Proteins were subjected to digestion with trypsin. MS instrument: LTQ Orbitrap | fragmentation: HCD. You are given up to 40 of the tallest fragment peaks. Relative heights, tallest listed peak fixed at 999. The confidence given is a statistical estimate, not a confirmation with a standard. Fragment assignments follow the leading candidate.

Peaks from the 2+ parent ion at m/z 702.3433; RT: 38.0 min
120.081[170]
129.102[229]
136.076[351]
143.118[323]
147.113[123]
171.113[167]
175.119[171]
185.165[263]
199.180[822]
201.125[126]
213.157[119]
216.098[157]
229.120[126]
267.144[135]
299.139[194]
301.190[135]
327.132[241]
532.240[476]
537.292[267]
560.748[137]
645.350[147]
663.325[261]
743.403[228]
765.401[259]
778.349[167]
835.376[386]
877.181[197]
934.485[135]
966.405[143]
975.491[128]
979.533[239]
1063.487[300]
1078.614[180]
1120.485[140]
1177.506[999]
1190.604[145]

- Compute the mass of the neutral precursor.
  It comes to 1402.672 Da, via (m/z − 1.00728) × 2.

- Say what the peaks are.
  143.12 -> int(IG-28); 171.11 -> int(IG); 175.12 -> y1; 199.18 -> a2; 532.24 -> y10^2; 560.75 -> y11^2; 663.33 -> y6; 778.35 -> y7; 835.38 -> y8; 966.41 -> y9; 1120.49 -> y11; 1177.51 -> y12

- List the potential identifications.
  - IIGGPMGDC(cam)GLTGR [99%]